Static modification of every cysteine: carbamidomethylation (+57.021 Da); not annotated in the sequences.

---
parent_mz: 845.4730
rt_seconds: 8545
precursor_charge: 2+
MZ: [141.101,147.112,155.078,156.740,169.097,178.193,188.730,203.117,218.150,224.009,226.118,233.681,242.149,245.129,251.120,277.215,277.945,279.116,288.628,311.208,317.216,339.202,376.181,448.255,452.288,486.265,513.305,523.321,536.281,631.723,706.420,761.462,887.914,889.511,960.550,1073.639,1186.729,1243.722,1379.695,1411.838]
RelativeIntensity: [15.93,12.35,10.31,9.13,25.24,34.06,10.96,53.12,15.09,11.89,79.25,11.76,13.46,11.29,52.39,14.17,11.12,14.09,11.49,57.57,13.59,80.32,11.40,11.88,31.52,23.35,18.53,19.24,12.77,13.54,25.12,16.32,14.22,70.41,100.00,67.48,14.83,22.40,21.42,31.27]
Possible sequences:
1. FMPAGLIAGASLLMVAK	0.99
Modifications: none; Matched intensity: 68%; Bonds covered: 11 of 16; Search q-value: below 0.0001; From protein: Transmembrane protein 14C (TMEM14C, Q9P0S9); Residues: 86-102; Organism: Homo sapiens; Precursor neutral mass: 1688.931 Da; Residues whose order the peaks leave open: F1-M2, P3-A4, G9-A10, S11-L13
Labelled peaks:
- 141.101: PA-CO internal
- 147.112: y1
- 169.097: PA internal
- 218.150: y2
- 226.118: PAG internal
- 242.149: AGL internal
- 245.129: LM internal
- 251.120: a2
- 279.116: b2
- 317.216: y3
- 339.202: PAGL internal
- 448.255: y4
- 452.288: PAGLI internal
- 523.321: PAGLIA internal
- 706.420: y15^2
- 761.462: y7
- 889.511: y9
- 960.550: y10
- 1073.639: y11
- 1186.729: y12
- 1243.722: y13
- 1411.838: y15

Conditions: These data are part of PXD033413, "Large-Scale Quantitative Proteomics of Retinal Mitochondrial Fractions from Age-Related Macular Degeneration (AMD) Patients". Origin (species): Homo sapiens. Sample details: material: retinal pigment epithelium, organelle-enriched fraction; clinical group: no AMD (Minnesota Grading System stage 1). The sample was digested using trypsin. MS/MS acquired on Orbitrap Fusion Lumos.